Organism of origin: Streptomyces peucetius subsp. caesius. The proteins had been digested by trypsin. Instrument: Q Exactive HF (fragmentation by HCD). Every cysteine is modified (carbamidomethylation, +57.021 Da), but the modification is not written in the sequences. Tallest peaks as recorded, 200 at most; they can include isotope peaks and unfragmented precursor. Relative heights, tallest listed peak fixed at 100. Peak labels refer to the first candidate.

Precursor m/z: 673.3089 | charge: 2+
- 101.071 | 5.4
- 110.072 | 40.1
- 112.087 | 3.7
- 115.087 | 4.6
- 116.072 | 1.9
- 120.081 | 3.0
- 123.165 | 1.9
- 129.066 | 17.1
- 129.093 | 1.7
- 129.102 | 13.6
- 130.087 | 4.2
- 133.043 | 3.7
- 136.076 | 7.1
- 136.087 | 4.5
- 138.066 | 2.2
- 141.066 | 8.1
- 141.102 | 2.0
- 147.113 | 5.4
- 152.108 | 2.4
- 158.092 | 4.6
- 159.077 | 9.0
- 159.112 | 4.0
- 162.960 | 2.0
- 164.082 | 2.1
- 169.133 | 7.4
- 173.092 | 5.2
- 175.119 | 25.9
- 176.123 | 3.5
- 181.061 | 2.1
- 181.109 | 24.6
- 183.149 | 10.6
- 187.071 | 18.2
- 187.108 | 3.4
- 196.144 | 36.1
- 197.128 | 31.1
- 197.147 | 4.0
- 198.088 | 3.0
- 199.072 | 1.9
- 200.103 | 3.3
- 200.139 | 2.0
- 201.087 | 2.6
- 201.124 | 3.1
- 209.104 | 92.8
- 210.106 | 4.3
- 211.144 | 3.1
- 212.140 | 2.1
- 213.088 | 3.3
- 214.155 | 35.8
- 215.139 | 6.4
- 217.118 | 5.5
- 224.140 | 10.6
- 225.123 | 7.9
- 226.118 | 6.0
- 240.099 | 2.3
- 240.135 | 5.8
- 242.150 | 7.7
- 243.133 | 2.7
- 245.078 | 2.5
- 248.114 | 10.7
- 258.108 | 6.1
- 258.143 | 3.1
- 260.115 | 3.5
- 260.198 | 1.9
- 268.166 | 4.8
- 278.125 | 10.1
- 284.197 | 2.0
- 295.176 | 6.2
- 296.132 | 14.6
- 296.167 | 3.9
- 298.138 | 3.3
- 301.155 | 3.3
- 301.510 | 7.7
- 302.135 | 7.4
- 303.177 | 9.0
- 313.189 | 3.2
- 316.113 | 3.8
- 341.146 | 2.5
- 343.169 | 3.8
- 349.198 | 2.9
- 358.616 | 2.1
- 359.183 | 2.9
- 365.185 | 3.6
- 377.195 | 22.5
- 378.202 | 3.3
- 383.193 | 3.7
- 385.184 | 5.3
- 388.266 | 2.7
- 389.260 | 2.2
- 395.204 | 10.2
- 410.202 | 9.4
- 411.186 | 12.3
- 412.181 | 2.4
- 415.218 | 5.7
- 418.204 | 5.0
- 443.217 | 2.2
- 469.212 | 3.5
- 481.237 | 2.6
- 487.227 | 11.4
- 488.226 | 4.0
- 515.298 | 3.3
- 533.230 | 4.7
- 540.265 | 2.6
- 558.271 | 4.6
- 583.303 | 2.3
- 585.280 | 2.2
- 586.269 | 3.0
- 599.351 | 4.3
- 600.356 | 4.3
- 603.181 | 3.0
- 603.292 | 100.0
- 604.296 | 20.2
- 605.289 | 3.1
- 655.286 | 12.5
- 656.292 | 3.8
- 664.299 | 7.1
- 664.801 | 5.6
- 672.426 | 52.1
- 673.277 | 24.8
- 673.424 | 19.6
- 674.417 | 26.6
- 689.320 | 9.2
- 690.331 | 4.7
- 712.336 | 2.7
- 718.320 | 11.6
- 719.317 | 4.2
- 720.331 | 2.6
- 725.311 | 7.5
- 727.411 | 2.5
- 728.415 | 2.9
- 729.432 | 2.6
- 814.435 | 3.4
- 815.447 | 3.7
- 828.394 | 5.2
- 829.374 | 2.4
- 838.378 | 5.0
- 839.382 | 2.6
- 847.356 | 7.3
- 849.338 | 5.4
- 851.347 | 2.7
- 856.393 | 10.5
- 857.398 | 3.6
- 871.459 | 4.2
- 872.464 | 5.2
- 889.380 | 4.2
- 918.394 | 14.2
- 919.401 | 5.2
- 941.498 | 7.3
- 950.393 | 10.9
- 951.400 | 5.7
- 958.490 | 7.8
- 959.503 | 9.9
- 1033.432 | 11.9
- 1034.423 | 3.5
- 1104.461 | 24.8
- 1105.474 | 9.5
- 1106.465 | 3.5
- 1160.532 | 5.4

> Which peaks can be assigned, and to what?
ion	m/z
a1	101.071
imm(R-NH3)	112.087
y1-NH3	158.092
y1	175.119
y1 13C	176.123
a2	214.155
b2-H2O	224.140
b2-NH3	225.123
b2	242.150
ADA internal	258.108
b3-H2O	295.176
PEA internal	298.138
b3	313.189
DAE internal	316.113
y3-H2O	359.183
y3	377.195
y3 13C	378.202
b4-H2O	410.202
b4-NH3	411.186
b5-H2O	481.237
y4-H2O	488.226
y5-H2O	585.280
y5-NH3	586.269
y5	603.292
y5 13C	604.296
p-H2O^2	664.299
p-H2O^2 13C	664.801
y6	718.320
y6 13C	719.317
b7-H2O	725.311
y7	847.356
y8	918.394
y8 13C	919.401
y9	1033.432
y10	1104.461

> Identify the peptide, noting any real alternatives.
{"QIADAEDPEAMR": "99%"}

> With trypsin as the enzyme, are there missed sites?
No.

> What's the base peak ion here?
m/z 603.292 = y5; the last 5 residues (PEAMR), charge 1+.

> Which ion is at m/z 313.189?
The annotation at m/z 313.189 is b3, which stands for the first 3 residues (QIA), charge 1+.

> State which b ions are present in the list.
b2 and b3.